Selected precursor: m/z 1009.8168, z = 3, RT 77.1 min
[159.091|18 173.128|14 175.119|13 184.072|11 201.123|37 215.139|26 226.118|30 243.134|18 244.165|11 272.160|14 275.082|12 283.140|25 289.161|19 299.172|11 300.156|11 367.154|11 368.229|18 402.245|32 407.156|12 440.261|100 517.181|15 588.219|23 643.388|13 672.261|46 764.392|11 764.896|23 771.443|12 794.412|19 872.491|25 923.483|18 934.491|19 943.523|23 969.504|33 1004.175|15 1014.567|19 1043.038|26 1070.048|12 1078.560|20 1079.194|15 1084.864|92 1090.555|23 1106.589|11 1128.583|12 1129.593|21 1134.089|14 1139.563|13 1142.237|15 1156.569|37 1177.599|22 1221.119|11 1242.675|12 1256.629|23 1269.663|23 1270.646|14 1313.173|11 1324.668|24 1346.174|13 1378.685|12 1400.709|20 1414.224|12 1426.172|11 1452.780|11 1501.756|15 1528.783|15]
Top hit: [+57.0215]-C[+57.0215]GNQAALMELDDSLKFSFLQFDPAPR [40%]
Precursor neutral mass: 3026.429 Da
Interpreted peaks:
- y1, 175.119
- b2, 275.082
- y4, 440.261
- b4, 517.181
- b5, 588.219
- y10, 1177.599
- y11, 1324.668

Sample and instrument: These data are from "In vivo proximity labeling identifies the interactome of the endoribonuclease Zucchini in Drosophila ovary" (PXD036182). The biological material was derived from Drosophila melanogaster. Conditions of this sample: material: ovary; genotype: transgenic Zucchini-TurboID; treatment: bait: Zucchini-TurboID; extract: streptavidin-enriched biotinylated peptides. Proteolytic enzyme: trypsin. Spectra from Orbitrap Eclipse, fragmentation method HCD.